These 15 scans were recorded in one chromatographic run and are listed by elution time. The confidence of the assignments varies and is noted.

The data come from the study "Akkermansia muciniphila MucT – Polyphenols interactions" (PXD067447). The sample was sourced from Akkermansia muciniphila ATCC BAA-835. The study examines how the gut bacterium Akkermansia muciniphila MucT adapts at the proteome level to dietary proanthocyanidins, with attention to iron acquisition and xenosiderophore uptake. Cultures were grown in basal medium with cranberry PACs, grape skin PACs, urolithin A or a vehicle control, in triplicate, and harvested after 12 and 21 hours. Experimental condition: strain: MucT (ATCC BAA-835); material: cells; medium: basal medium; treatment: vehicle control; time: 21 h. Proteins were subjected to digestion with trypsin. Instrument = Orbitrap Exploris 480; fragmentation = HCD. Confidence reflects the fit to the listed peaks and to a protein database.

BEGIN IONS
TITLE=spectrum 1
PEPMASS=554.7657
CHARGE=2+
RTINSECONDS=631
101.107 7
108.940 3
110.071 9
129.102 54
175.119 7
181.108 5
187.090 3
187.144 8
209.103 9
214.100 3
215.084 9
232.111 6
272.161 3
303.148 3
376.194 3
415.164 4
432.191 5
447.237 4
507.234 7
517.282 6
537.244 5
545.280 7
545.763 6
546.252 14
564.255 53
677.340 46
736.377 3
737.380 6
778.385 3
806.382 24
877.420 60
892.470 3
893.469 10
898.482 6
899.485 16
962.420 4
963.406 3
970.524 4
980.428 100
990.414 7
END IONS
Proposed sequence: KCAELGMNSR
Certainty: 99%
Precursor error: +0.3 ppm | Order taken from the database: N8-S9
Fragment annotation:
* 101.107 = a1
* 175.119 = y1
* 214.100 = b2-18
* 215.084 = b2-17
* 232.111 = b2
* 303.148 = b3
* 376.194 = y3
* 415.164 = b4-17
* 432.191 = b4
* 507.234 = y4
* 517.282 = a5
* 545.280 = b5
* 545.763 = precursor-18(2+)
* 546.252 = precursor-17(2+)
* 564.255 = y5
* 677.340 = y6
* 806.382 = y7
* 877.420 = y8
* 962.420 = y9-18
* 963.406 = y9-17
* 980.428 = y9

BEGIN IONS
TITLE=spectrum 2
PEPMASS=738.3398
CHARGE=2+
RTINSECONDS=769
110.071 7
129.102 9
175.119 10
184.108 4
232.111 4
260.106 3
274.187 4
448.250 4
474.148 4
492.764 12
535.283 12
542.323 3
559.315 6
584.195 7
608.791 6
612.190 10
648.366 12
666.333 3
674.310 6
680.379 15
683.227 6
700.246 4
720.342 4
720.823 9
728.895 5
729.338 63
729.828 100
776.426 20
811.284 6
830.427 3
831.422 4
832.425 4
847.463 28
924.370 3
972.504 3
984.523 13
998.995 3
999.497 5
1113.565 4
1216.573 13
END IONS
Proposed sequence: QMCEHAQLSSSVR
Certainty: 99%
Precursor error: -0.4 ppm | Order taken from the database: none
Fragment annotation:
* 110.071 = immonium H
* 175.119 = y1
* 232.111 = a2
* 260.106 = b2
* 274.187 = y2
* 448.250 = y4
* 474.148 = b4-18
* 492.764 = y9(2+)
* 535.283 = y5
* 608.791 = y11(2+)
* 612.190 = b5-17
* 648.366 = y6
* 674.310 = y12(2+)
* 683.227 = b6-17
* 729.338 = precursor-18(2+)
* 729.828 = precursor-17(2+)
* 776.426 = y7
* 811.284 = b7-17
* 847.463 = y8
* 924.370 = b8-17
* 984.523 = y9
* 1113.565 = y10
* 1216.573 = y11

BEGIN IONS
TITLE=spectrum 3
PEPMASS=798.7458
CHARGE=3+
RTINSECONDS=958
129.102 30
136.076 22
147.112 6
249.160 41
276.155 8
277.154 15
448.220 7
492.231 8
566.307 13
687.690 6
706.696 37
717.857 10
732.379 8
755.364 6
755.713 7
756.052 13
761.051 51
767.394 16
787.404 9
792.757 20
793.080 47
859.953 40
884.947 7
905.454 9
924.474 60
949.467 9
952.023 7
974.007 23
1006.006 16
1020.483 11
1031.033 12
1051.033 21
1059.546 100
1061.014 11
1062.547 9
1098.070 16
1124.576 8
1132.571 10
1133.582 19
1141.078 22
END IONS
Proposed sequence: IYGNVEGKVTSDRCELKQQAR
Certainty: 90%
Precursor error: +1.4 ppm | Order taken from the database: G7-K8, T10-D12, R13-R21
Fragment annotation:
* 136.076 = immonium Y
* 249.160 = a2
* 277.154 = b2
* 448.220 = b4
* 566.307 = y9(2+)
* 687.690 = y18(3+)
* 706.696 = y19(3+)
* 717.857 = y12(2+)
* 761.051 = y20(3+)
* 767.394 = y13(2+)
* 859.953 = y15(2+)
* 924.474 = y16(2+)
* 974.007 = y17(2+)
* 1031.033 = y18(2+)
* 1051.033 = y19-17(2+)
* 1059.546 = y19(2+)
* 1132.571 = y20-17(2+)
* 1141.078 = y20(2+)

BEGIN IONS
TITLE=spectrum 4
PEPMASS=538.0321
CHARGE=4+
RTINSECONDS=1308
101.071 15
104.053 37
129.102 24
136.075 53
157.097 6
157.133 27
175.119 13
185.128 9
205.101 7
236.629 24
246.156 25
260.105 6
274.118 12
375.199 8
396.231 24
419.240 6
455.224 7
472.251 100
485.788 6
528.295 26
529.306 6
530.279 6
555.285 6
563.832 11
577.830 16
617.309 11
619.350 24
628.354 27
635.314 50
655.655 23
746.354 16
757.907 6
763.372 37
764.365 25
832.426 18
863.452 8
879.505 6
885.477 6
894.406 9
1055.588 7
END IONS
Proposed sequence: NKKELAGSGIGVTMQYPEAR
Certainty: 98%
Precursor error: -0.2 ppm | Order taken from the database: N1-G9, I10-G11
Fragment annotation:
* 101.071 = immonium Q
* 104.053 = immonium M
* 129.102 = internal GV-28
* 136.075 = immonium Y
* 157.097 = internal GV
* 157.133 = internal LA-28
* 175.119 = y1
* 185.128 = internal LA
* 236.629 = y4(2+)
* 246.156 = y2
* 260.105 = internal MQ
* 375.199 = y3
* 419.240 = b13(3+)
* 455.224 = y4-17
* 472.251 = y4
* 528.295 = b11(2+)
* 577.830 = b12(2+)
* 617.309 = y5-18
* 619.350 = b13-18(2+)
* 628.354 = b13(2+)
* 635.314 = y5
* 757.907 = b15(2+)
* 763.372 = y6
* 885.477 = b9
* 894.406 = y7
* 1055.588 = b11

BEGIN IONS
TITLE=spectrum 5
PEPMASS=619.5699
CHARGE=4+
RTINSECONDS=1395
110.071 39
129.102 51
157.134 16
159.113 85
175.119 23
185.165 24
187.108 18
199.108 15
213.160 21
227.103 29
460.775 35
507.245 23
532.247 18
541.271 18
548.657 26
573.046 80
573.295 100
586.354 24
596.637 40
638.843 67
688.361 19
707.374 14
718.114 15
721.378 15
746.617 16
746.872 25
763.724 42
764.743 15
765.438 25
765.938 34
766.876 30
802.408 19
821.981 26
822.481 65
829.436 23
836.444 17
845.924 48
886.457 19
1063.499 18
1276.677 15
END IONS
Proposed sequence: SVPEYKNPFHPSTYAHFVARK
Certainty: 90%
Precursor error: +0.4 ppm | Order taken from the database: S1-V2, P3-E4, Y5-K6, P8-F9, P11-K21
Fragment annotation:
* 110.071 = immonium H
* 129.102 = y1-18
* 159.113 = a2
* 187.108 = b2
* 573.046 = y19(4+)
* 573.295 = y19(4+) 13C
* 638.843 = y11(2+)
* 688.361 = y17(3+)
* 707.374 = y12(2+)
* 763.724 = y19(3+)
* 829.436 = y14(2+)
* 886.457 = y15(2+)
* 1276.677 = y11

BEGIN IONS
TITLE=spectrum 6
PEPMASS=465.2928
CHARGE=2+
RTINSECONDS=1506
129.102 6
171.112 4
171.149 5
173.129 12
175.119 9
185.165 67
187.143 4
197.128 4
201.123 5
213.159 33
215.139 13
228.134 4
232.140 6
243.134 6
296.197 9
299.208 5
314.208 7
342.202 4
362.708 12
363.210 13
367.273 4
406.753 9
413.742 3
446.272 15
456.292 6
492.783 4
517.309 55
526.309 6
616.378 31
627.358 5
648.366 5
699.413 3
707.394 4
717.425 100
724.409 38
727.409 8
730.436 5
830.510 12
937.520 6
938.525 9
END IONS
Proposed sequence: VLTVASALR
Certainty: 99%
Precursor error: +0.5 ppm | Order taken from the database: S6-L8
Fragment annotation:
* 171.112 = internal VA
* 173.129 = internal TV-28
* 175.119 = y1
* 185.165 = a2
* 187.143 = internal LT-28
* 197.128 = internal LT-18
* 201.123 = internal TV
* 213.159 = b2
* 215.139 = internal LT
* 296.197 = b3-18
* 314.208 = b3
* 406.753 = y8-18(2+)
* 446.272 = y4
* 517.309 = y5
* 616.378 = y6
* 699.413 = y7-18
* 717.425 = y7
* 830.510 = y8
Further peaks fit a co-eluting peptide: VLELGGVPTTHIR, 3+, precursor 464.61. Ions: b3 342.202, y4 526.309, y5 627.358, y6 724.409, y9 937.520

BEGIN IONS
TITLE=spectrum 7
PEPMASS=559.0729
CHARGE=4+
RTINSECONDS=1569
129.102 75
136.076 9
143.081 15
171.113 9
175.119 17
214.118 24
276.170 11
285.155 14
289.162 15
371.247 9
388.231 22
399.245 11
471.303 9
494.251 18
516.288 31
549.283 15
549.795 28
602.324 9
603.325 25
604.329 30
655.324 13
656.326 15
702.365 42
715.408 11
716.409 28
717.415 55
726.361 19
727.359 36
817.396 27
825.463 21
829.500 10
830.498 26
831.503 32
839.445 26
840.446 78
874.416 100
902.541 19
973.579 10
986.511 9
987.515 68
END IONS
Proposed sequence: KKDNLNLIEVQIPAADPAKR
Certainty: 60%
Next best: none of these 40%
Fragment annotation:
* 129.102 = b2(2+)
* 175.119 = y1
* 285.155 = y5-17(2+)
* 471.303 = y4
* 825.463 = y8
Further peaks fit a co-eluting peptide: KFLATTFMR, 2+, precursor 557.81. Ions: b2 276.170, y5 655.324, y6 726.361, y7 839.445, y8 986.511

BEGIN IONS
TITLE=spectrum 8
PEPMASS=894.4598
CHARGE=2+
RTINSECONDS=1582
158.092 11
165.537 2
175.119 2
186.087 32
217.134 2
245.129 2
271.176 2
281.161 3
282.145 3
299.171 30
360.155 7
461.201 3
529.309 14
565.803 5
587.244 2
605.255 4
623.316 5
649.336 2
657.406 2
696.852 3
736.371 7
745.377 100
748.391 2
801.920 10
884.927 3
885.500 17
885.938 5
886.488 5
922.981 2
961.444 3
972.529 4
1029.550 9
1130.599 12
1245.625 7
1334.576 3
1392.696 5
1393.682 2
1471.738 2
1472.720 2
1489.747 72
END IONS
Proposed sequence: NAIPFDTGSPMKPSGIR
Certainty: 99%
Precursor error: +0.8 ppm | Order taken from the database: N1-A2, P10-M11, P13-I16
Fragment annotation:
* 158.092 = a2
* 175.119 = y1
* 186.087 = b2
* 217.134 = internal PF-28
* 245.129 = internal PF
* 271.176 = a3
* 281.161 = b3-18
* 282.145 = b3-17
* 299.171 = b3
* 360.155 = internal PFD
* 461.201 = internal PFDT
* 529.309 = y5
* 565.803 = y11(2+)
* 605.255 = internal PFDTGS
* 623.316 = y12(2+)
* 657.406 = y6
* 696.852 = y13(2+)
* 736.371 = y14-18(2+)
* 745.377 = y14(2+)
* 801.920 = y15(2+)
* 885.500 = y8
* 885.938 = precursor-17(2+)
* 972.529 = y9
* 1029.550 = y10
* 1130.599 = y11
* 1245.625 = y12
* 1392.696 = y13
* 1471.738 = y14-18
* 1472.720 = y14-17
* 1489.747 = y14

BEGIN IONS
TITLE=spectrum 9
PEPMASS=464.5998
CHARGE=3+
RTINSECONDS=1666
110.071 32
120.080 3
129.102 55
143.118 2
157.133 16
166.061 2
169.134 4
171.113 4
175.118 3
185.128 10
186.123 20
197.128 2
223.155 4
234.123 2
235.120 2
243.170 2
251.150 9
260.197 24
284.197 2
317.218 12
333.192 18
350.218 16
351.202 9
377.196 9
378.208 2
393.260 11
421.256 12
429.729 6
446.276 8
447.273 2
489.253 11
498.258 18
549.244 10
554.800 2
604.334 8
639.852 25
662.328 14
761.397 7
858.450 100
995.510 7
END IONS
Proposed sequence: IAVLHPVLGDMAR
Certainty: 99%
Precursor error: +1.5 ppm | Order taken from the database: G9-D10, M11-A12
Fragment annotation:
* 110.071 = immonium H
* 143.118 = internal AV-28
* 157.133 = a2
* 169.134 = internal PV-28
* 171.113 = internal AV
* 175.118 = y1
* 185.128 = b2
* 197.128 = internal PV
* 223.155 = internal LH-28
* 235.120 = internal HP
* 251.150 = internal LH
* 284.197 = b3
* 350.218 = internal VLH
* 377.196 = y3
* 421.256 = internal AVLH
* 429.729 = y8(2+)
* 447.273 = internal VLHP
* 489.253 = y9-18(2+)
* 498.258 = y9(2+)
* 549.244 = y5
* 554.800 = y10(2+)
* 604.334 = y11(2+)
* 639.852 = y12(2+)
* 662.328 = y6
* 761.397 = y7
* 858.450 = y8
* 995.510 = y9

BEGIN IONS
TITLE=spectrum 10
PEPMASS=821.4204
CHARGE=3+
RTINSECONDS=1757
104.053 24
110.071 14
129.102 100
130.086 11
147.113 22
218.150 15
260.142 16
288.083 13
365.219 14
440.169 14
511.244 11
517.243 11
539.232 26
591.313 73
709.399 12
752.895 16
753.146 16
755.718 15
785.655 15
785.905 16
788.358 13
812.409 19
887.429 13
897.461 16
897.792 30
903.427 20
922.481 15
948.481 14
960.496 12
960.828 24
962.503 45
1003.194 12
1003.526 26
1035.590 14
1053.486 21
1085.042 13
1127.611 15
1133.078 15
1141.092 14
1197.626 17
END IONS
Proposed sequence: AAGCHVPLVADIHFKPDAAMEAAK
Certainty: 60%
Next best: none of these 40%
Fragment annotation:
* 104.053 = immonium M
* 110.071 = immonium H
* 129.102 = y1-18
* 130.086 = y1-17
* 147.113 = y1
* 218.150 = y2
* 440.169 = b5
* 511.244 = a6
* 539.232 = b6
* 788.358 = y8-18
* 903.427 = y9
* 948.481 = b19-18(2+)
* 962.503 = y18(2+)
* 1003.526 = y19-17(2+)

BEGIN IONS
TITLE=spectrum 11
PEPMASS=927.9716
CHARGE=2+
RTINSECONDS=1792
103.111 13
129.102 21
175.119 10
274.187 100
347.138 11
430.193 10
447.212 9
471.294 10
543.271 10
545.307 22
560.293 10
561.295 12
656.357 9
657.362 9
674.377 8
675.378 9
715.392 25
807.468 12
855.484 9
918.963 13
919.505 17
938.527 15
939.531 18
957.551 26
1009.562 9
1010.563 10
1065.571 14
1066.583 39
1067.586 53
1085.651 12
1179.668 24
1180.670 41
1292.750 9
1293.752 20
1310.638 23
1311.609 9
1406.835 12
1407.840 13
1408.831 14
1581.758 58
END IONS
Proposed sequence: FYDVSSGALRVDGVDVR
Certainty: 90%
Precursor error: +0.8 ppm | Order taken from the database: F1-D3, V4-D12, G13-D15
Fragment annotation:
* 175.119 = y1
* 274.187 = y2
* 545.307 = y5
* 715.392 = y14(2+)
* 918.963 = precursor-18(2+)
* 1310.638 = b12
* 1581.758 = b15

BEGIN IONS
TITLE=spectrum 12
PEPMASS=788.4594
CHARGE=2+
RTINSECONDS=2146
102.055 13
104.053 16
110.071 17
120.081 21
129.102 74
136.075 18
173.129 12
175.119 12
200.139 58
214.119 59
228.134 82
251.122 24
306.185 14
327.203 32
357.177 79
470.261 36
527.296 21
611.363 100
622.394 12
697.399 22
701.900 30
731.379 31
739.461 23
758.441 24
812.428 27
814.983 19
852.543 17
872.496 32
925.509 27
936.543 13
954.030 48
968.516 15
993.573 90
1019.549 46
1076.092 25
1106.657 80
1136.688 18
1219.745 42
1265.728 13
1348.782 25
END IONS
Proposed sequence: NLEIIGNSISFLKK
Certainty: 90%
Precursor error: +0.7 ppm | Order taken from the database: N1-L2, N7-I9, S10-K14
Fragment annotation:
* 102.055 = immonium E
* 120.081 = immonium F
* 129.102 = y1-18
* 200.139 = a2
* 228.134 = b2
* 357.177 = b3
* 470.261 = b4
* 622.394 = y5
* 936.543 = y8
* 993.573 = y9
* 1106.657 = y10
* 1219.745 = y11
* 1348.782 = y12

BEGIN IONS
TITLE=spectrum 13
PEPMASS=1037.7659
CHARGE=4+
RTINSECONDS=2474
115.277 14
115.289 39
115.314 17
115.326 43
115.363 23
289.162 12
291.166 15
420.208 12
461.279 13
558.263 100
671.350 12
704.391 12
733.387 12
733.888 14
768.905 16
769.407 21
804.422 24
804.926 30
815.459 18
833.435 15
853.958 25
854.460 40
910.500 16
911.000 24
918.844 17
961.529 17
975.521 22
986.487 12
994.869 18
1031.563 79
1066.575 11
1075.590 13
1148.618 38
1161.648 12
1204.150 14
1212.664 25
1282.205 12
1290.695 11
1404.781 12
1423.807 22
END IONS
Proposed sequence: LLSFLPSNNTEEPPHKLDTPLDLSADEGMSDLIPGDNR
Certainty: 40%
Next best: LLSFLPSNNTEEPPHKLNTPLDLSADEGMSDLIPGDNR with an M+1 precursor 20%; none of these 40%
Fragment annotation (first sequence):
* 289.162 = y2
* 461.279 = b4
* 558.263 = y5
* 671.350 = y6
* 986.487 = y9

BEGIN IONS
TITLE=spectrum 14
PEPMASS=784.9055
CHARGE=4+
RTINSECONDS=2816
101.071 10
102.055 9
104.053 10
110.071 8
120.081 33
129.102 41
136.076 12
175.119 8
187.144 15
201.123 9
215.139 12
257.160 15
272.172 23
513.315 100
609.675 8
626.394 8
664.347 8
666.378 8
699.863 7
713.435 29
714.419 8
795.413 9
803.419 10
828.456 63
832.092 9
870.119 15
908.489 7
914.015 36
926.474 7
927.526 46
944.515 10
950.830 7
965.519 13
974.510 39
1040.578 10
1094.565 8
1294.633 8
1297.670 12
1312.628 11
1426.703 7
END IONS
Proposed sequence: TLIKNGCTLVAEGANMPTDLEGIETYLAAK
Certainty: 60%
Next best: none of these 40%
Fragment annotation:
* 102.055 = immonium E
* 104.053 = immonium M
* 129.102 = y1-18
* 136.076 = immonium Y
* 187.144 = a2
* 201.123 = y2-17
* 215.139 = b2
* 666.378 = y6
* 795.413 = y7
* 908.489 = y8
* 944.515 = b9
* 965.519 = y9
* 1094.565 = y10

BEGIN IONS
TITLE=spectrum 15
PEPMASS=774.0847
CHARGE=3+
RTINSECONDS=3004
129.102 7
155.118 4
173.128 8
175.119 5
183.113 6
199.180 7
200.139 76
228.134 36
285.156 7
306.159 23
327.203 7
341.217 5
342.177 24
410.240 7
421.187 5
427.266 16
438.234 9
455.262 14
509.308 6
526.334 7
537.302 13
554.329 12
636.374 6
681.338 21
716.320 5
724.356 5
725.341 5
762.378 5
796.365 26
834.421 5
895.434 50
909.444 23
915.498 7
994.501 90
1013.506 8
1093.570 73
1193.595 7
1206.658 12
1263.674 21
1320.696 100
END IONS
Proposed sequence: IINMSSVIGLVGNIGQANYAASK
Certainty: 60%
Next best: none of these 40%
Fragment annotation:
* 129.102 = y1-18
* 199.180 = a2
* 341.217 = b3
* 724.356 = y7
* 834.421 = y8-18
* 909.444 = y9
* 915.498 = b9
* 1193.595 = y12
Further peaks fit a co-eluting peptide: NIGGLVVVDFIDMR, 2+, precursor 774.42. Ions: y1 175.119, b2 228.134, b3 285.156, y2 306.159, b4 342.177, y3 421.187, b5 455.262, b6 554.329, y5 681.338, y6 796.365, y7 895.434, y8 994.501, y9 1093.570, y10 1206.658, y11 1263.674, y12 1320.696